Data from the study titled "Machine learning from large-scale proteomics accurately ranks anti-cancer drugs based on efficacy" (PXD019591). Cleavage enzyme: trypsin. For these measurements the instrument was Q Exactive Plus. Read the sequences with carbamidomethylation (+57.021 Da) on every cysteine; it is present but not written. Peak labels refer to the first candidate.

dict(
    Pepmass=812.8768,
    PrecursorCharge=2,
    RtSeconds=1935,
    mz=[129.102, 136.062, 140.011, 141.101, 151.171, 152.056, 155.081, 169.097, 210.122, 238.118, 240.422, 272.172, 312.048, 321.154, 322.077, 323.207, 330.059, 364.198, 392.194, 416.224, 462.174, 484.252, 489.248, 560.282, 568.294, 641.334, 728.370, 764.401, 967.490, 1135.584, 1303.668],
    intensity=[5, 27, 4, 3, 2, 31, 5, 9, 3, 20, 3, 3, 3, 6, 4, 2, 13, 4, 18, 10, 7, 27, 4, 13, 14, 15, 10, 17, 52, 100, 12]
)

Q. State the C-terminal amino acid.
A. That is arginine (R).

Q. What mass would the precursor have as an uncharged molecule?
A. Take the m/z, subtract 1.00728, multiply what remains by 2, and you get 1623.739 Da.

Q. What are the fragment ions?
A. 141.101 (int(PA-CO)); 155.081 (b(2)); 169.097 (int(PA)); 321.154 (b(4)-H3PO4); 322.077 (b(3)); 392.194 (b(5)-H3PO4); 416.224 (y(4)); 484.252 (y(10)++); 489.248 (b(6)-H3PO4); 560.282 (b(7)-H3PO4); 568.294 (y(12)++); 641.334 (y(6)); 728.370 (y(7)); 967.490 (y(10)); 1135.584 (y(12)); 1303.668 (y(14))

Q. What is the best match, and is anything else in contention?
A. GPS[Phospho]PAPAPAASPQPGSR
How sure: very high, 99%

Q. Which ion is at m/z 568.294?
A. At m/z 568.294 the ion is y(12)++, which denotes the last 12 residues (PAPAASPQPGSR), charge 2+.

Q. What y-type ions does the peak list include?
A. y4, y6, y7, y10, y12 and y14.

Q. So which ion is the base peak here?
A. m/z 1135.584 = y(12); the last 12 residues (PAPAASPQPGSR), charge 1+.